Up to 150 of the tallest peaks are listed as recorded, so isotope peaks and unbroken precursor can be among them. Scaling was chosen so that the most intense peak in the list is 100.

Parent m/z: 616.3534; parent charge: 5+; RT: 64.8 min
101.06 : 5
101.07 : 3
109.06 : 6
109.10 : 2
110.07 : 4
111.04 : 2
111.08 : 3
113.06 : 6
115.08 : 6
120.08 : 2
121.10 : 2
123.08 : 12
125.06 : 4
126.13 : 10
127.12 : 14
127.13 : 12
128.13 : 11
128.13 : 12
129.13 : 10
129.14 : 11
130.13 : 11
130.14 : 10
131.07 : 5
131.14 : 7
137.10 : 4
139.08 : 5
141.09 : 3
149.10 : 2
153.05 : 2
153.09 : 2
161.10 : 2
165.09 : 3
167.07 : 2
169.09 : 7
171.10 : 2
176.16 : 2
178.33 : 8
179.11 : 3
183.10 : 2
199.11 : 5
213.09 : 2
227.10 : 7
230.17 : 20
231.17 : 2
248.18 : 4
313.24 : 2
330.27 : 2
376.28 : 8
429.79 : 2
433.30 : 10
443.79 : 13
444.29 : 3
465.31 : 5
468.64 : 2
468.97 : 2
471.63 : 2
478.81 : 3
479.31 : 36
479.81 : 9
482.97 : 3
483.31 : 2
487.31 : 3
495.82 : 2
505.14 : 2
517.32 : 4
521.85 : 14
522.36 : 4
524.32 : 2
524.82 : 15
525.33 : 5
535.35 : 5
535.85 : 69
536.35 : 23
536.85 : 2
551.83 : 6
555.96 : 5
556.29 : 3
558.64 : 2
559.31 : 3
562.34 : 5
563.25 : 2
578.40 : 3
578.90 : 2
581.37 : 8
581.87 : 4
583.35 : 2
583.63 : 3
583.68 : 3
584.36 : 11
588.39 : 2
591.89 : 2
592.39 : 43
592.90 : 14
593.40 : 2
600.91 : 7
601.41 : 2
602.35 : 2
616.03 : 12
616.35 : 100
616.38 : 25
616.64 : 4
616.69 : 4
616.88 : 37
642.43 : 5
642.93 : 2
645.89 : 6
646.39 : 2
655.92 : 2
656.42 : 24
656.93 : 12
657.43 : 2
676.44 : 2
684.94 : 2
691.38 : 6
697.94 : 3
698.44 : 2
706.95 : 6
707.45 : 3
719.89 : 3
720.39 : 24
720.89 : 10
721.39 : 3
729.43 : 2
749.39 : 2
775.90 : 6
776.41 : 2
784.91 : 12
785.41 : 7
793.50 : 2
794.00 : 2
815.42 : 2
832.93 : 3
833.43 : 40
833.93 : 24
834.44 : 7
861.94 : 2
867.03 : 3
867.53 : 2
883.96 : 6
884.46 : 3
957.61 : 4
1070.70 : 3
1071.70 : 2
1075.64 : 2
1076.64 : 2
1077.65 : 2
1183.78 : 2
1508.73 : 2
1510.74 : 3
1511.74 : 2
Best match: [+229.1629]-LK[+229.1629]GEALLQTPEC[+45.9877]EIK[+229.1629]EEGK[+229.1629]
Confidence: very high
Modifications: a TMT 6/10/11-plex tag on the N-terminus, a TMT 6/10/11-plex tag on K2, methylthio (MMTS) blocking on C12, a TMT 6/10/11-plex tag on K15 and a TMT 6/10/11-plex tag on K19
Precursor mass error: -0.6 ppm
Bonds covered: 15 of 18
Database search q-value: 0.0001
Fragment matches: 101.07 imm(Q), 126.13 reporter, 127.12 reporter, 127.13 reporter, 128.13 reporter, 128.13 reporter, 129.13 reporter, 129.14 reporter, 130.13 reporter, 130.14 reporter, 131.14 reporter, 199.11 internal TP, 227.10 internal PE, 230.17 intact tag, 231.17 intact tag M+1, 376.28 y1, 433.30 y2, 443.79 b4^2, 444.29 b4^2 M+1, 479.31 b5^2, 479.81 b5^2 M+1, 487.31 internal K[+229.1629]E, 505.14 internal PEC[+45.9877]E, 524.82 y5^2, 525.33 y5^2 M+1, 535.85 b6^2, 536.35 b6^2 M+1, 536.85 b6^2 M+2, 555.96 y10^3, 556.29 y10^3 M+1, 562.34 y3, 581.37 y6^2, 581.87 y6^2 M+1, 592.39 b7^2, 592.90 b7^2 M+1, 593.40 b7^2 M+2, 616.35 precursor^5, 645.89 y7^2, 646.39 y7^2 M+1, 656.42 b8^2, 656.93 b8^2 M+1, 657.43 b8^2 M+2, 691.38 y4, 697.94 b9-18^2, 698.44 b9-18^2 M+1, 706.95 b9^2, 707.45 b9^2 M+1, 720.39 y8^2, 720.89 y8^2 M+1, 721.39 y8^2 M+2, 749.39 internal C[+45.9877]EIK[+229.1629], 775.90 y9-18^2, 776.41 y9-18^2 M+1, 784.91 y9^2, 785.41 y9^2 M+1, 833.43 y10^2, 833.93 y10^2 M+1, 834.44 y10^2 M+2, 883.96 y11^2, 884.46 y11^2 M+1, 957.61 b5, 1070.70 b6, 1071.70 b6 M+1, 1183.78 b7

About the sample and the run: The sample originates from Mus musculus. Sample conditions: strain: C57BL/6J; material: quadriceps muscle; extract: TiO2 phosphopeptide enrichment (acetyl-lysine flow-through); sex: male; mixed groups: young, aged, aged + Corylin, pooled reference. Proteins were subjected to digestion with trypsin. The data come from Orbitrap Fusion Lumos.